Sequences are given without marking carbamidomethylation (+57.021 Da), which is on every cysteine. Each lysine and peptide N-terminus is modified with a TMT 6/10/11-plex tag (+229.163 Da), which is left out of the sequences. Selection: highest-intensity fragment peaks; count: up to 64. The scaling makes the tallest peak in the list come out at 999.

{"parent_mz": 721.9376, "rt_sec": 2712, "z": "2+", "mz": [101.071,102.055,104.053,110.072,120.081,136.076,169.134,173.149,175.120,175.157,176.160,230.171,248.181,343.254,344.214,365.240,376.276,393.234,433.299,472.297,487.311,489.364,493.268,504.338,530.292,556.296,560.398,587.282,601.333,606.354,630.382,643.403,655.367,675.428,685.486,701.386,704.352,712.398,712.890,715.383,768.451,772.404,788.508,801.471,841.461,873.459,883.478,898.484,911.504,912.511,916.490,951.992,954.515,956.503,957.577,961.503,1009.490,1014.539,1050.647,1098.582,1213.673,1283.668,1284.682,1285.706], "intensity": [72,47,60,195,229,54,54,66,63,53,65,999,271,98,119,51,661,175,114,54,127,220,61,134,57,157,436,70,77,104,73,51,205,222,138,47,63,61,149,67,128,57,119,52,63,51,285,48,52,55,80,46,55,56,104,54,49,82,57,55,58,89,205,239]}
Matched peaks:
y1+: 376.276
y2+: 489.364
y3+: 560.398
y4+: 675.428
y5+: 788.508
y7+: 1050.647
b1+: 393.234
b2+: 556.296
b3+: 655.367
b4+: 768.451
b5+: 883.478
b6+: 954.515
a1+: 365.240
imm(Y): 136.076
tag ion: 230.171
Top candidate: YYVLN(+0.98)ALK
Probability correct: 0.99
PTMs: deamidation on N5; Precursor mass error: +1.4 ppm; Intensity explained: 47%; Backbone bonds with an ion: 7 of 7; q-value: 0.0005; Protein: Pre-mRNA-processing-splicing factor 8 (Prpf8, G3V6H2); Position in protein: 453-460; Observed mass: 1441.861 Da

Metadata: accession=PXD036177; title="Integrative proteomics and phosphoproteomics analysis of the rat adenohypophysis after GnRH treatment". This sample is of Rattus norvegicus origin. Proteolysis was carried out with trypsin. Which instrument and fragmentation? Q Exactive HF and HCD.